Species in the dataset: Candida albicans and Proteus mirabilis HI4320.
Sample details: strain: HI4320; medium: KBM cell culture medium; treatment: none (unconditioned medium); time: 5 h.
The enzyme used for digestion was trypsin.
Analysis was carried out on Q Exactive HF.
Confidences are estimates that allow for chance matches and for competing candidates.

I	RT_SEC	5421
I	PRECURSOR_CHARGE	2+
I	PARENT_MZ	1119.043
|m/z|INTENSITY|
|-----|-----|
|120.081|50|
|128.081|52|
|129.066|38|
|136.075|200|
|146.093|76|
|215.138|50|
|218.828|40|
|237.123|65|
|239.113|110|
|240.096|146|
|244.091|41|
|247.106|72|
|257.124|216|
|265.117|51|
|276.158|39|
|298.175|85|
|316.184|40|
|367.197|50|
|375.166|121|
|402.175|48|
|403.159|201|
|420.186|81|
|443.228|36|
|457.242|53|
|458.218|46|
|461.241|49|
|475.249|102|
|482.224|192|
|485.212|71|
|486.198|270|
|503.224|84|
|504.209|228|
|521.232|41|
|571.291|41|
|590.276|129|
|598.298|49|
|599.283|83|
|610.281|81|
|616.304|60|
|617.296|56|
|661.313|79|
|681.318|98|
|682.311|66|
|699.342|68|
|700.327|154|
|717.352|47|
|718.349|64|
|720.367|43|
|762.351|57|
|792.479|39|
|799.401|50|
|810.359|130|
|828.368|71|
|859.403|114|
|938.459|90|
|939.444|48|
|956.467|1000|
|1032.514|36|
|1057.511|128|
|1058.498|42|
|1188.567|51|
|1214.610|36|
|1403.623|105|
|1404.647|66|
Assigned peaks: y2 (276.158), y4 (475.249), y5 (590.276), y6 (661.313), y7 (762.351), y8 (859.403), y9 (956.467), y10 (1057.511), y11 (1188.567), y13 (1403.623), b2 (257.124), b3 (420.186), b4 (521.232), y4-18 (457.242), y4-17 (458.218), y9-18 (938.459), y9-17 (939.444), b2-18 (239.113), b2-17 (240.096), b3-18 (402.175), b3-17 (403.159), b4-18 (503.224), b4-17 (504.209), b5-18 (616.304), b5-17 (617.296), b6-18 (717.352), b6-17 (718.349), internal-TL (215.138), internal-YT-28 (237.123), internal-DQ (244.091), internal-YT-18 (247.106), internal-YT (265.117), internal-TLT-18 (298.175), internal-TLT (316.184), internal-PPTA (367.197), internal-PPTAD (482.224), internal-PPTADQ (610.281), immonium Y (136.075)
Peptide call: QQYTLTVSQMTPPTADQAEK
Probability correct: 0.99
Also possible: -
PTMs: none | Matched intensity: 70% | Backbone bonds with an ion: 13 of 19 | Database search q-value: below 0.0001 | Species: Proteus mirabilis | Observed mass: 2236.071 Da | Order not fixed by the main ion series: L5-V7, S8-Q9, Q17-A18, E19-K20